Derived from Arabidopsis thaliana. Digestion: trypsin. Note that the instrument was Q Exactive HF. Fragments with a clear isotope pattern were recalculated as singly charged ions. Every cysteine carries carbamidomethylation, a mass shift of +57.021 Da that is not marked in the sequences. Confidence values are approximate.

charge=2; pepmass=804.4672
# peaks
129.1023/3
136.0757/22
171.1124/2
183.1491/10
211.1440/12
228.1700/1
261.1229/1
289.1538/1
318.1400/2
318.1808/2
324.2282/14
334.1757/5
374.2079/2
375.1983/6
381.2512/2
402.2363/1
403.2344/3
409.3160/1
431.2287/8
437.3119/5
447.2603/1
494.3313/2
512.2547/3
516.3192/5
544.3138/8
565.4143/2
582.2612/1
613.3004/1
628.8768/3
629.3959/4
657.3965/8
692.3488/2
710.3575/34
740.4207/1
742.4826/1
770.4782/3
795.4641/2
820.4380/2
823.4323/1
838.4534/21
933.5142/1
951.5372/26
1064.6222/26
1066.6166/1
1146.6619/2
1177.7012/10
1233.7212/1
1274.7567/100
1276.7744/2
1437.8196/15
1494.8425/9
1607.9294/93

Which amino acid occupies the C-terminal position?
K = lysine.

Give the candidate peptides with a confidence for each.
IGYPIIIKPTHGGGGK
Confidence: near certain, 99%

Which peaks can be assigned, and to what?
1274.7567 → y13
1607.9294 → precursor
710.3575 → y8
1064.6222 → y11
951.5372 → y10
136.0757 → imm Y
838.4534 → y9
1437.8196 → y14
324.2282 → int. PII
211.1440 → int. PI
1177.7012 → y12
183.1491 → int. PI-CO
1494.8425 → y15
657.3965 → b6
431.2287 → b4
544.3138 → b5
375.1983 → y5
334.1757 → b3
437.3119 → int. PIII
516.3192 → a5
512.2547 → y6
129.1023 → y1-H2O
770.4782 → b7
403.2344 → a4
628.8768 → y13-H2O 2+
795.4641 → precursor-H2O 2+
692.3488 → y8-H2O
171.1124 → b2
820.4380 → y9-H2O
318.1808 → y4
374.2079 → int. YPI
613.3004 → y7
742.4826 → a7
261.1229 → int. YP

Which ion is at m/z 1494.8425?
The identity of the m/z 1494.8425 peak is y15: the last 15 residues (GYPIIIKPTHGGGGK), charge 1+.

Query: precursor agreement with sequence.
m/z (calc) = 804.4670; error = +0.2 ppm.